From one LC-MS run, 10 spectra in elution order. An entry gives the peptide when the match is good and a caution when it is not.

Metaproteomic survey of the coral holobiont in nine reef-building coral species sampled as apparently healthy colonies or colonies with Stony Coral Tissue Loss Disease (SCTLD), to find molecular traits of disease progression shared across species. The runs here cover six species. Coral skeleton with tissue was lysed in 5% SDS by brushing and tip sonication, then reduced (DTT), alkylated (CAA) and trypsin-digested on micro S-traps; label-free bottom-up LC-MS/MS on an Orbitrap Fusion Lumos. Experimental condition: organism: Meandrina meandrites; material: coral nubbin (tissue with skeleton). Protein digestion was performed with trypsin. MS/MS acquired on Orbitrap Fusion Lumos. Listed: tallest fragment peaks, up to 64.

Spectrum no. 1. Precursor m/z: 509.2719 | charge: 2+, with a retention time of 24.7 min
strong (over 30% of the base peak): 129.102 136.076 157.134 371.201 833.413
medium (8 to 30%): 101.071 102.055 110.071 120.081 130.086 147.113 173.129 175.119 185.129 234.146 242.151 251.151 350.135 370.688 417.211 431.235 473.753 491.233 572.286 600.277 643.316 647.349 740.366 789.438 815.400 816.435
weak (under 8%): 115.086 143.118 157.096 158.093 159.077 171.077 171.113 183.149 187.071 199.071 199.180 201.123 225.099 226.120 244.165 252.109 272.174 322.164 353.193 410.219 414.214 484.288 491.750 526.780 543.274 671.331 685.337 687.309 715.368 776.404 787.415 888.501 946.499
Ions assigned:
147.113: y1 +K
234.146: y2 +S
371.201: y3 +H
484.288: y4 +L
833.413: y7 +ADY
417.211: y7^2
946.499: y8 +L
473.753: y8^2
185.129: b2 +AL
129.102: y1-18
130.086: y1-17
353.193: y3-18
815.400: y7-18
157.134: a2
159.077: int(AD-28)
187.071: int(AD)
225.099: int(HS)
251.151: int(LH)
350.135: int(ADY)
414.214: int(YLH)
110.071: Imm-H
136.076: Imm-Y
Leading candidate: ALADYLHSK (prob. 0.99)
Monoisotopic mass: 1016.5291 Da
Bonds covered: 6 of 8
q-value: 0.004

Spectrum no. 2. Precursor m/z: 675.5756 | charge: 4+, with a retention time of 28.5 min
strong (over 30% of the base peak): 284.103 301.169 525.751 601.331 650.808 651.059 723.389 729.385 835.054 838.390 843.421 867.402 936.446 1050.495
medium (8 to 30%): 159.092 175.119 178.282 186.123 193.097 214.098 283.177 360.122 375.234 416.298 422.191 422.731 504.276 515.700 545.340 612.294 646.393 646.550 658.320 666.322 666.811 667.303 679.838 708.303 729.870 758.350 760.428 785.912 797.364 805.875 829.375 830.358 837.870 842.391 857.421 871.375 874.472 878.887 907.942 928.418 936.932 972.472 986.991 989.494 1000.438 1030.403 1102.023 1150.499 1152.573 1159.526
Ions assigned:
175.119: y1 +R
375.234: y3 +TV
504.276: y4 +E
601.331: y5 +P
301.169: y5^2
422.731: y7^2 +DK
679.838: y11^2
729.385: y12^2 +V
785.912: y13^2 +L
843.421: y14^2 +D
907.942: y15^2 +E
936.446: y16^2 +G
986.991: y17^2 +T
658.320: y17^3
1102.023: y19^2 +DD
1159.526: y20^2 +D
835.054: y22^3 +GK
867.402: y23^3 +P
650.808: y23^4
612.294: b6
928.418: b17^2
842.391: b23^3
1150.499: y20-18^2
283.177: int(PGK)
651.059: y23^4 M+1
Leading candidate: VPGKDDDTGEDLVQRDDDKPETVR (prob. 0.99)
Monoisotopic mass: 2698.2682 Da
Bonds covered: 17 of 23
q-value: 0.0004
Further peaks fit a co-eluting peptide: GYKPM[+15.9949]DYYDNNTELRK [z=3] - y3 416.298, y4 545.340, b6 708.303, y6 760.428, y7 874.472, y8 989.494

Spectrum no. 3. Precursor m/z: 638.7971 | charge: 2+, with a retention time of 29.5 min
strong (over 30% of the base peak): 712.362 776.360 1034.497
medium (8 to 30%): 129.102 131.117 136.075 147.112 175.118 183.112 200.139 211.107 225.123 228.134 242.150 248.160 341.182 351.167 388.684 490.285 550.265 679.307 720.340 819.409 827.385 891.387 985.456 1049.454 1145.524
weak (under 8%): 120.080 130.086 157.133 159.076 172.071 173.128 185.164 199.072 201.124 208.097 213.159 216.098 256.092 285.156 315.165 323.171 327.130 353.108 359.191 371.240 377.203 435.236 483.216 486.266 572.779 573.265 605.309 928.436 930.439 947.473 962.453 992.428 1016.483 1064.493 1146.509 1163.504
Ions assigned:
175.118: y1 +R
435.236: y3 +M[+15.9949]I
550.265: y4 +D
679.307: y5 +E
776.360: y6 +P
388.684: y6^2
891.387: y7 +D
992.428: y8 +T
1049.454: y9 +G
1163.504: y10 +N
228.134: b2 +LN
285.156: b3 +G
371.240: y3-64
486.266: y4-64
712.362: y6-64
827.385: y7-64
928.436: y8-64
985.456: y9-64
211.107: b2-17
483.216: b5-18
200.139: a2
Leading candidate: LNGTDPEDM[+15.9949]IR (prob. 0.99)
Monoisotopic mass: 1275.5765 Da
Bonds covered: 9 of 10
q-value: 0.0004

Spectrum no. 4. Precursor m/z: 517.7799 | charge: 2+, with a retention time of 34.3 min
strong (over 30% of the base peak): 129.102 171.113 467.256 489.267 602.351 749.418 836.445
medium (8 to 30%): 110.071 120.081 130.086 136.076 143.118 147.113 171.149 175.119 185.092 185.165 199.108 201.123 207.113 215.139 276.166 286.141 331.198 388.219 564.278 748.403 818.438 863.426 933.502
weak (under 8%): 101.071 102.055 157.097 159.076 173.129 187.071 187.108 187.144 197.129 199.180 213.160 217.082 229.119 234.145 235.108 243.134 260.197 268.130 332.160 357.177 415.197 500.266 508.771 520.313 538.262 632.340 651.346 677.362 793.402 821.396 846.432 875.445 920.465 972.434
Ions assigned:
147.113: y1 +K
234.145: y2 +S
331.198: y3 +P
388.219: y4 +G
489.267: y5 +T
602.351: y6 +L
749.418: y7 +F
836.445: y8 +S
933.502: y9 +P
467.256: y9^2
199.108: b2 +TP
286.141: b3 +S
129.102: y1-18
130.086: y1-17
818.438: y8-18
268.130: b3-18
415.197: b4-18
171.113: a2
508.771: parent-18^2
157.097: int(PS-28)
159.076: int(TG)
185.092: int(PS)
187.144: int(LT-28)
197.129: int(LT-18)
207.113: int(SF-28)
215.139: int(LT)
235.108: int(SF)
332.160: int(PSF)
120.081: Imm-F
Leading candidate: TPSFLTGPSK (prob. 0.99)
Monoisotopic mass: 1033.5444 Da
Bonds covered: 9 of 9
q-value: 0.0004

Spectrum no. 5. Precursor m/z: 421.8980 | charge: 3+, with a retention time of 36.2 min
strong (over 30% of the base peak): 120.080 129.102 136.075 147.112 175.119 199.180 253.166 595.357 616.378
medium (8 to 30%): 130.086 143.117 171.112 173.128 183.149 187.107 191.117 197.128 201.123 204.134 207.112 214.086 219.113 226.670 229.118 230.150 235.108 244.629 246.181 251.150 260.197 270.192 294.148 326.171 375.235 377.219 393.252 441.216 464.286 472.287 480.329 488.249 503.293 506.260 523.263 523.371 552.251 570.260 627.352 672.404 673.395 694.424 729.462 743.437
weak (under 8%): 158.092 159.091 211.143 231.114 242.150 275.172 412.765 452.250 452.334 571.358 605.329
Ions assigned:
147.112: y1 +K
294.148: y2 +M[+15.9949]
441.216: y3 +F
570.260: y4 +E
270.192: b2 +LR
480.329: b4 +PI
595.357: b5 +D
694.424: b6 +V
129.102: y1-18
130.086: y1-17
230.150: y2-64
377.219: y3-64
506.260: y4-64
552.251: y4-18
605.329: y5-64
253.166: b2-17
175.119: b3-18^2
452.334: a4
326.171: int(PID)
120.080: Imm-F
Leading candidate: LRPIDVEFM[+15.9949]K (prob. 0.98)
Monoisotopic mass: 1262.6693 Da
Bonds covered: 7 of 9
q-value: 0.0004

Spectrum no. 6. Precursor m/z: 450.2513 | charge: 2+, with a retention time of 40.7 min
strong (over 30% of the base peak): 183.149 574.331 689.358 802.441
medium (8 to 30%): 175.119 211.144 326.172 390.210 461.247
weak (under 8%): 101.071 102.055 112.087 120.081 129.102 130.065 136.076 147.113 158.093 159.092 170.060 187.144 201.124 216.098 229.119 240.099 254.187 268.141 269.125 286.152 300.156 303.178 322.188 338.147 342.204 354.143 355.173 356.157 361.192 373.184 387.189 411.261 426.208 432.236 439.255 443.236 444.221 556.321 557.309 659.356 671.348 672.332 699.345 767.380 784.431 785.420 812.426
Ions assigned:
175.119: y1 +R
303.178: y2 +Q
390.210: y3 +S
461.247: y4 +A
574.331: y5 +L
689.358: y6 +D
802.441: y7 +L
211.144: b2 +PL
326.172: b3 +D
439.255: b4 +L
158.093: y1-17
286.152: y2-17
373.184: y3-17
443.236: y4-18
444.221: y4-17
556.321: y5-18
557.309: y5-17
671.348: y6-18
672.332: y6-17
784.431: y7-18
785.420: y7-17
183.149: a2
411.261: a4
201.124: int(LD-28)
216.098: int(SQ)
229.119: int(LD)
300.156: int(DLA)
342.204: int(LDL)
387.189: int(DLAS)
101.071: Imm-Q
112.087: Imm-R-17
Leading candidate: PLDLASQR (prob. 0.45); alternatively LPDLASQR (prob. 0.30)

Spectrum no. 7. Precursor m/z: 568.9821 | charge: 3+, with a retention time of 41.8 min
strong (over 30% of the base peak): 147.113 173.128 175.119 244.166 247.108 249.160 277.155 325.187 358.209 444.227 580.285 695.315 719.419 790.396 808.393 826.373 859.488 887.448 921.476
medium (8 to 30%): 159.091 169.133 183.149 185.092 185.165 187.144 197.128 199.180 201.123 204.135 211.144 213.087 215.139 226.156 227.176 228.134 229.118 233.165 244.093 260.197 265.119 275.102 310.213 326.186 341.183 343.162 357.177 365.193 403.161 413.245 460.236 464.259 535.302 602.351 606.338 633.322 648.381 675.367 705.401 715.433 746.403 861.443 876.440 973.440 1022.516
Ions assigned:
147.113: y1 +K
675.367: y6
790.396: y7 +D
887.448: y8 +P
444.227: y8^2
228.134: b2 +LN
365.193: b3 +H
464.259: b4 +V
535.302: b5 +A
648.381: b6 +I
719.419: b7 +A
Leading candidate: LNHVAIAVPDLEQASK (prob. 0.99)
Monoisotopic mass: 1703.9206 Da
Bonds covered: 10 of 15
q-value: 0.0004

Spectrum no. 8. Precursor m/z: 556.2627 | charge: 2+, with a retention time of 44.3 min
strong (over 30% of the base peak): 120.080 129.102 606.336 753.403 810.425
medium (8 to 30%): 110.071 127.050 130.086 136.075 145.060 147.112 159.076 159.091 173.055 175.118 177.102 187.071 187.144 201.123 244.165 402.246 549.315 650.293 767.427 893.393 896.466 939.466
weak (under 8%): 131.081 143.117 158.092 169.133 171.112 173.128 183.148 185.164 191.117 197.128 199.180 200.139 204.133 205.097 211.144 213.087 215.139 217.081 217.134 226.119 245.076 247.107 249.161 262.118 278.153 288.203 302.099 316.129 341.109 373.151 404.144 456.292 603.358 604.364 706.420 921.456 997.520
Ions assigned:
175.118: y1 +R
288.203: y2 +I
402.246: y3 +N
549.315: y4 +F
606.336: y5 +G
753.403: y6 +F
810.425: y7 +G
939.466: y8 +E
173.055: b2 +GD
302.099: b3 +E
158.092: y1-17
921.456: y8-18
341.109: b4-18
145.060: a2
159.076: int(EG-28)
177.102: int(GF-28)
187.071: int(EG)
205.097: int(GF)
217.081: int(DE-28)
245.076: int(DE)
262.118: int(FN)
120.080: Imm-F
Leading candidate: GDEGFGFNIR (prob. 0.99)
Monoisotopic mass: 1110.5094 Da
Bonds covered: 8 of 9
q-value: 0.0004

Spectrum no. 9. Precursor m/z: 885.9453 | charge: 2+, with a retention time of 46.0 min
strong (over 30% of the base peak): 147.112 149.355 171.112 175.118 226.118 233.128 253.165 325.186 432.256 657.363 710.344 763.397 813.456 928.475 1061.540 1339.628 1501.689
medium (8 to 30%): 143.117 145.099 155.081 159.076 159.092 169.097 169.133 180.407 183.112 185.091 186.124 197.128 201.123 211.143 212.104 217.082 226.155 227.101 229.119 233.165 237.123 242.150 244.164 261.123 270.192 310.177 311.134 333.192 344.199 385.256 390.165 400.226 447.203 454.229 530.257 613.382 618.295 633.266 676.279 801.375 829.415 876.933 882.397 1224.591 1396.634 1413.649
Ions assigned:
175.118: y1 +R
432.256: y4 +GSI
710.344: y6 +YD
882.397: y8 +GD
1501.689: y13
270.192: b2 +IR
613.382: b5 +PVF
1061.540: b9
1224.591: b10 +Y
1339.628: b11 +D
1396.634: b12 +G
530.257: y5-17
253.165: b2-17
876.933: parent-18^2
344.199: int(PVF)
Leading candidate: IRPVFFEGDYDGSIR (prob. 0.99)
Monoisotopic mass: 1769.8737 Da
Bonds covered: 8 of 14
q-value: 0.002

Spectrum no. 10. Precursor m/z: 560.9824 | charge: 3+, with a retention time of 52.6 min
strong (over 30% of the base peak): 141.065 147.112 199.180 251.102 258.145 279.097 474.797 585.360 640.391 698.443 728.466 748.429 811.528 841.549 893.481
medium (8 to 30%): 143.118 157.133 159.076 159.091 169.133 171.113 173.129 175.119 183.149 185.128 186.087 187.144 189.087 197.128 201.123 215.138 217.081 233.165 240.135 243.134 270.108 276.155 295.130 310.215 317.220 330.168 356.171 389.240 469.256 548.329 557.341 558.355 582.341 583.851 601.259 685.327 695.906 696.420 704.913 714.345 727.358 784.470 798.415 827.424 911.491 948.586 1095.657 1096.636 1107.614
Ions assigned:
147.112: y1 +K
276.155: y2 +E
389.240: y3 +I
585.360: y5 +PV
698.443: y6 +I
811.528: y7 +I
948.586: y8 +H
474.797: y8^2
1095.657: y9 +F
548.329: y9^2
583.851: y10^2 +A
640.391: y11^2 +I
704.913: y12^2 +E
748.429: y13^2 +S
186.087: b3 +GGA
258.145: y2-18
695.906: y12-18^2
310.215: int(IPV)
330.168: int(SEI)
356.171: int(AFH)
469.256: int(IAFH)
Leading candidate: GGASEIAFHIIPVIEK (prob. 0.99)
Monoisotopic mass: 1679.9247 Da
Bonds covered: 12 of 15
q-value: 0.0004